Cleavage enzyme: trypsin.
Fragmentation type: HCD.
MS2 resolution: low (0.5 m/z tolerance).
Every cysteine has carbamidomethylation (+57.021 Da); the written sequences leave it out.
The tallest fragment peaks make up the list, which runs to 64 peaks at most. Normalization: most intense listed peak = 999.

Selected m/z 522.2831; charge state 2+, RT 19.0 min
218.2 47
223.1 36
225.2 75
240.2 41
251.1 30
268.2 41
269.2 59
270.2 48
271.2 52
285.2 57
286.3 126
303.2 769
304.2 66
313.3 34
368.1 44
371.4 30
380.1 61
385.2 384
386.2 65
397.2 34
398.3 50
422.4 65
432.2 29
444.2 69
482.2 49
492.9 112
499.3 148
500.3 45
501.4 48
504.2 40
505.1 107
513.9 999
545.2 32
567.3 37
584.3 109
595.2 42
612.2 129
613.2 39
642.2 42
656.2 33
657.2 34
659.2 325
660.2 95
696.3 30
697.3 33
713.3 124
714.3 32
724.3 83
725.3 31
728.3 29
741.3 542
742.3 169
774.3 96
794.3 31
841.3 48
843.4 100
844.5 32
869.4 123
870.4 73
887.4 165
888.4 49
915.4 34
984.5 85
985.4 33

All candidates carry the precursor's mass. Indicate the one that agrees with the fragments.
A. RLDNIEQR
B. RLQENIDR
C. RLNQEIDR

RLDNIEQR, candidate A. b and y ion matches: 14 for A, 6 for B and 6 for C.

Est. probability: 99%
Fragment annotation: {"y2": 303.2, "y3": 432.2, "y4": 545.2, "y5": 659.2, "y6": 774.3, "y7": 887.4, "y7^2": 444.2, "b2": 270.2, "b3": 385.2, "b4": 499.3, "b5": 612.2, "b6": 741.3, "b7": 869.4, "y2-H2O": 285.2, "y5-NH3": 642.2, "b3-NH3": 368.1, "b4-NH3": 482.2, "b5-NH3": 595.2, "b6-NH3": 724.3, "a5": 584.3, "a6": 713.3, "a7": 841.3, "b3 iso1": 386.2, "b4 iso1": 500.3, "b5 iso1": 613.2, "y5 iso1": 660.2, "b6-NH3 iso1": 725.3, "b6 iso1": 742.3, "y7 iso1": 888.4}